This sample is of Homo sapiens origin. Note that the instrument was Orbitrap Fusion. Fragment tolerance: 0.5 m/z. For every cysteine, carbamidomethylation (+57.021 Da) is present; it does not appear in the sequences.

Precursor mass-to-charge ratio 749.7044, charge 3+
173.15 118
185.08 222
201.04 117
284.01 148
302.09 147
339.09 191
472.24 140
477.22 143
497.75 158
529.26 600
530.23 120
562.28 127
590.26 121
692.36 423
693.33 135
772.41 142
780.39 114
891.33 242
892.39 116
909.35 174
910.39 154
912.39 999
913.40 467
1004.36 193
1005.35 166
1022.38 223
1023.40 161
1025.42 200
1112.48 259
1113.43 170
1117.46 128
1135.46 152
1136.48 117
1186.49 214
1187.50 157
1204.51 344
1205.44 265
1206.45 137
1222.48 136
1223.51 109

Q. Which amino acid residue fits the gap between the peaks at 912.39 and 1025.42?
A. It works out to 113.03, which fits leucine or isoleucine (L/I) (residue mass 113.08).

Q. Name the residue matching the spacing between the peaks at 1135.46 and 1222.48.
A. Between the peaks lies a gap of 87.02, matching serine (S), for which the residue mass is 87.03.

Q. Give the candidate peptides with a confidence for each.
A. EGDMPIHELLSLYGYGSTVR(+10)
Confidence: confident
Other candidates: -

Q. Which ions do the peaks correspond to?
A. y1 = 185.08 | y4 = 472.24 | y5 = 529.26 | y6 = 692.36 | y8 = 912.39 | y9 = 1025.42 | y10 = 1112.48 | b3 = 302.09 | b7 = 780.39 | b8 = 909.35 | b9 = 1022.38 | b10 = 1135.46 | b11 = 1222.48 | b8-H2O = 891.33 | b9-H2O = 1004.36 | b10-H2O = 1117.46 | b11-H2O = 1204.51 | b3-H2O or y2 = 284.01 | y6 13C = 693.33 | b8-H2O 13C = 892.39 | y8 13C = 913.40 | b9 13C = 1023.40 | y10 13C = 1113.43 | b10 13C = 1136.48 | b11-H2O 13C = 1205.44 | b11 13C = 1223.51

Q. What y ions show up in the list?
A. y1, y4, y5, y6, y8, y9 and y10.

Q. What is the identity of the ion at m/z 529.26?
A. m/z 529.26 is assigned as y5, that is, the last 5 residues (GSTVR), charge 1+.

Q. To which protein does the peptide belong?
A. Mesoderm induction early response protein 1 (MIER1, Q8N108), residues 61 to 80.